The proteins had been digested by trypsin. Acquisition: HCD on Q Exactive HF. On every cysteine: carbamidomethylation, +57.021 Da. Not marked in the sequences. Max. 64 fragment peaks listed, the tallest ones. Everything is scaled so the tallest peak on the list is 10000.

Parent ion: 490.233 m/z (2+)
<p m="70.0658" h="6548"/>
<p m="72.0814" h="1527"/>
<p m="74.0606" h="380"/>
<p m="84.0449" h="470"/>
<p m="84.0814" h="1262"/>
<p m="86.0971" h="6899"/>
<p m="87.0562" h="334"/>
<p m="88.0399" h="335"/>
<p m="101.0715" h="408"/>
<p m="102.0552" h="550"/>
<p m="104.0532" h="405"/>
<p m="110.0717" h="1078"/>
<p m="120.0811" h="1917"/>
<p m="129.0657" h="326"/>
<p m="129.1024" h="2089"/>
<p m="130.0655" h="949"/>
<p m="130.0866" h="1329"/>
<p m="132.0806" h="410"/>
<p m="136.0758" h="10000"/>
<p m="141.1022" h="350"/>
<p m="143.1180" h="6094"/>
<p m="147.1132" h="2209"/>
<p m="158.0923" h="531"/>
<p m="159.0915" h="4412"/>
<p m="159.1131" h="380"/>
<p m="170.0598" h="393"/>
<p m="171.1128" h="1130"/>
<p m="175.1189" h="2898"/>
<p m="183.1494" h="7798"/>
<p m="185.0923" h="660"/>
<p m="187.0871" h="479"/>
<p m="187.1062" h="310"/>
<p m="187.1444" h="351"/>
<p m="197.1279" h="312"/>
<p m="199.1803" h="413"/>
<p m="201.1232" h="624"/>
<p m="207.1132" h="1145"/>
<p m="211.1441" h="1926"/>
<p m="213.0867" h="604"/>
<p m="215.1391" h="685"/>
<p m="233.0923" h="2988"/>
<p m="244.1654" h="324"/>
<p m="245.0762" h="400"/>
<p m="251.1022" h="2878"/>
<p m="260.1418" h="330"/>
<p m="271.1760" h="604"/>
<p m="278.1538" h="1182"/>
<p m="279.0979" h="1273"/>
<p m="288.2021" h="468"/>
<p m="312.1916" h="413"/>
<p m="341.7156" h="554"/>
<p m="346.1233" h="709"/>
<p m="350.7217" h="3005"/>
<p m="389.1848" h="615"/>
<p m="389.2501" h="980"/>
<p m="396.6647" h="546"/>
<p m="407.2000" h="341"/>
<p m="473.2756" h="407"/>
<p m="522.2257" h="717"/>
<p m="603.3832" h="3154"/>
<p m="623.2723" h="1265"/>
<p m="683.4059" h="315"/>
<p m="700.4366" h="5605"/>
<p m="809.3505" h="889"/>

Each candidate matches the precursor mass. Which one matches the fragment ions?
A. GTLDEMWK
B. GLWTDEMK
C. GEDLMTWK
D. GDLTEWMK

Answer: B, GLWTDEMK. Match counts for b and y ions: 1 for A, 7 for B, 1 for C and 2 for D.

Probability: 99%
Fragment annotation: y1 (147.11), y2 (278.15), y3 (407.20), y4 (522.23), y5 (623.27), y6 (809.35), b2 (171.11), y1-H2O (129.10), y1-NH3 (130.09), y2-H2O (260.14), y3-H2O (389.18), y6-NH3²⁺ (396.66), a2 (143.12), int. TDE (346.12), imm T (74.06), imm E-H2O (84.04), imm K-NH3 (84.08), imm L/I (86.10), imm D (88.04), imm E (102.06), imm M (104.05), imm W (159.09)